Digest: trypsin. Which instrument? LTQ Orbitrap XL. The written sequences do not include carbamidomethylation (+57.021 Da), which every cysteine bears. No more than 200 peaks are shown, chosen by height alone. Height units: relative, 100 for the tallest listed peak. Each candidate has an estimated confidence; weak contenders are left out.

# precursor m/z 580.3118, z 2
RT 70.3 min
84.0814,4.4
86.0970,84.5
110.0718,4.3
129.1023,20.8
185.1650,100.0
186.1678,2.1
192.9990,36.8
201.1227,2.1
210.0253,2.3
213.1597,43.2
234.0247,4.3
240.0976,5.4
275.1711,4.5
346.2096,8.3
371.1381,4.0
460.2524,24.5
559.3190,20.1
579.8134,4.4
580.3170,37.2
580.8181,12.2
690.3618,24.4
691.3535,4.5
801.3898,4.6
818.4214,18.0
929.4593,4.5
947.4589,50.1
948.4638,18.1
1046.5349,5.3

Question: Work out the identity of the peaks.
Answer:
y3: 275.1711
y4: 346.2096
y5: 460.2524
y6: 559.3190
y7: 690.3618
y8: 818.4214
y9: 947.4589
y10: 1046.5349
b2: 213.1597
y1-H2O: 129.1023
y2-NH3: 201.1227
y8-NH3: 801.3898
y9-H2O: 929.4593
a2: 185.1650
imm K-NH3: 84.0814
imm L/I: 86.0970
a2 13C: 186.1678
y9 13C: 948.4638

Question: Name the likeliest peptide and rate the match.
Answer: IVEQMVNAGAK (confidence 0.99)

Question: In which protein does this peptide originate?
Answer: Ribose ABC transporter, periplasmic ribose-binding subunit (rbsB, Q88K38), residues 84 to 94.

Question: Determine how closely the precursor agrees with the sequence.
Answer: m/z (calc) = 580.3106; error = +2.0 ppm.

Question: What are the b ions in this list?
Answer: b2.